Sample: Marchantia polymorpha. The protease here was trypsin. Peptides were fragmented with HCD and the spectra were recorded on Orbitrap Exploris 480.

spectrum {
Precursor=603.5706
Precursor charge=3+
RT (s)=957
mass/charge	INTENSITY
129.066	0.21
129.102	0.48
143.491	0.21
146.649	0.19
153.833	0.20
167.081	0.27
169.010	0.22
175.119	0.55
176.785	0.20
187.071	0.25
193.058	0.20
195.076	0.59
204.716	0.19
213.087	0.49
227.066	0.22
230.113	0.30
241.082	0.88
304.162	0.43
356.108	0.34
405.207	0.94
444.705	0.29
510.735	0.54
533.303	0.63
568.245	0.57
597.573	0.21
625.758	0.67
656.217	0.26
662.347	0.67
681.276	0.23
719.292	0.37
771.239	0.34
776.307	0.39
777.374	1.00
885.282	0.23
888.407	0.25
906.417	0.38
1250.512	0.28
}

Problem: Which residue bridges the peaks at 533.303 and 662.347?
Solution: The separation is 129.044, consistent with glutamate (E) at residue mass 129.043.

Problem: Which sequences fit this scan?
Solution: QEDGEDDNEDEKTER (99%)

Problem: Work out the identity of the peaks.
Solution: 175.119 y1, 187.071 int(GE), 230.113 a2, 241.082 b2-NH3, 304.162 y2, 356.108 b3-NH3, 405.207 y3, 444.705 y7-H2O^2, 510.735 y8^2, 533.303 y4, 568.245 y9^2, 597.573 precursor-H2O^3, 625.758 y10^2, 656.217 b6-H2O, 662.347 y5, 681.276 y11-H2O^2, 771.239 b7-H2O, 776.307 y13^2, 777.374 y6, 885.282 b8-H2O, 888.407 y7-H2O, 906.417 y7, 1250.512 y10

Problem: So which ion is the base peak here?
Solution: The annotation at m/z 777.374 is y6, which stands for the last 6 residues (DEKTER), charge 1+.

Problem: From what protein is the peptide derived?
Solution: Transcription factor 25 (Mp_1g26590, A0AAF6AUK2), residues 48 to 62; it is shared, with other genes numbering 1.

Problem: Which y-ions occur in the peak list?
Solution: y1, y2, y3, y4, y5, y6, y7, y8, y9, y10 and y13.